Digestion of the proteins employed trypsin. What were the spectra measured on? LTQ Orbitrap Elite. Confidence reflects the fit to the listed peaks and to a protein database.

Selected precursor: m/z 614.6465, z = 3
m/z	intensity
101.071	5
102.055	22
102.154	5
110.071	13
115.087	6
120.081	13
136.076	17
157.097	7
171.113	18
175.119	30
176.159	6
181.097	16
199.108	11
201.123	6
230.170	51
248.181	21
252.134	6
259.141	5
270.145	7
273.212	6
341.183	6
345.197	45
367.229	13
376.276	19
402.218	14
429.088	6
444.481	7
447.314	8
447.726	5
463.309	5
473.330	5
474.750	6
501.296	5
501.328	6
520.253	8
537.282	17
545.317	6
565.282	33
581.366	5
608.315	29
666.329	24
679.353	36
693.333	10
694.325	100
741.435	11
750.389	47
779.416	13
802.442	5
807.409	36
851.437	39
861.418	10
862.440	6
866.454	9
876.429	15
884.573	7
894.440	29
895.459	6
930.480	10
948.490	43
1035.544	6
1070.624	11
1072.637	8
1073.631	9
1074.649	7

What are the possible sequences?
(+229.16)-N(+0.98)GYELSPTAAANFTR, high

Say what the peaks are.
102.06 [immonium E]; 120.08 [immonium F]; 136.08 [immonium Y]; 171.11 [internal PT-CO]; 175.12 [y1]; 181.10 [internal PT-H2O]; 199.11 [internal PT]; 201.12 [internal LS]; 230.17 [tag ion]; 252.13 [internal PTA-H2O]; 259.14 [y2-NH3]; 270.15 [internal PTA]; 341.18 [internal PTAA]; 345.20 [b1]; 402.22 [b2]; 474.75 [y9²⁺]; 520.25 [y4-NH3]; 537.28 [y4]; 565.28 [b3]; 608.32 [y5]; 666.33 [a4]; 679.35 [y6]; 694.33 [b4]; 750.39 [y7]; 779.42 [a5]; 807.41 [b5]; 851.44 [y8]; 876.43 [b6-H2O]; 894.44 [b6]; 930.48 [y9-H2O]; 948.49 [y9]

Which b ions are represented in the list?
b1, b2, b3, b4, b5 and b6.